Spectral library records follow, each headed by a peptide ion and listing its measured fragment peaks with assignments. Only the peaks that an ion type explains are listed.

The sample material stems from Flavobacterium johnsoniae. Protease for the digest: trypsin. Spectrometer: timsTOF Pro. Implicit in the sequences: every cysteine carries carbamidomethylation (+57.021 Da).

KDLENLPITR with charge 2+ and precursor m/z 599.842
244.130(2) [b2],
348.704(2) [y6-NH3++],
357.213(3) [b3],
469.271(2) [y4-NH3],
486.304(20) [y4],
583.273(2) [b5-NH3],
713.387(7) [b6],
713.427(4) [y6],
842.480(4) [y7],
955.559(8) [y8],
1070.583(10) [y9],
1198.680(100) [precursor]
Confidence in the match: almost certain